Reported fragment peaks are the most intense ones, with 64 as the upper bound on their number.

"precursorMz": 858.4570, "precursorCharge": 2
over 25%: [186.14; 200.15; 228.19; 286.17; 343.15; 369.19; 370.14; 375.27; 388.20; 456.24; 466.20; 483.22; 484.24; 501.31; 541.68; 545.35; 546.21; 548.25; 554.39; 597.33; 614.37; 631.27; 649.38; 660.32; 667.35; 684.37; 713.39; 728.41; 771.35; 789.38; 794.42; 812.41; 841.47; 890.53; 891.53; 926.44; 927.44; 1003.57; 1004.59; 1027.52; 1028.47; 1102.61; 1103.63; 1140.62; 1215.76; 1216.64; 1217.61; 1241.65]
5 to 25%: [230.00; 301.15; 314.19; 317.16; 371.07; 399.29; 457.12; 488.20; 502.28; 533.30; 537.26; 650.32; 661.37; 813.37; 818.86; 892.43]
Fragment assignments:
375.27 → y3
545.35 → y5
660.32 → y6
789.38 → y7
890.53 → y8
1003.57 → y9
1102.61 → y10
1215.76 → y11
186.14 → b2
301.15 → b3
388.20 → b4
501.31 → b5
614.37 → b6
713.39 → b7
771.35 → y7-H2O
370.14 → b4-H2O
483.22 → b5-H2O
597.33 → b6-NH3
891.53 → y8 M+1
1004.59 → y9 M+1
1103.63 → y10 M+1
1216.64 → y11 M+1
Putative peptide: NADSILVLTEDGIVEK (confident)
Modifications: none
Precursor mass error: +0.3 ppm
Cleavages seen: 11 of 15
Residues the ladder does not order: N1-A2, G12-I13, V14-K16

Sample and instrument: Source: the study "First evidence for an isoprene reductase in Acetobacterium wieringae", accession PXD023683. Experimental condition: organism: enrichment culture (Acetobacterium wieringae and Comamonas sp.); material: cells; medium: H2/bicarbonate minimal medium; treatment: no isoprene; time: 10 days. For digestion, trypsin was used. Which instrument and fragmentation? Orbitrap Fusion Lumos and HCD. Fragment m/z values are accurate only to about 0.5.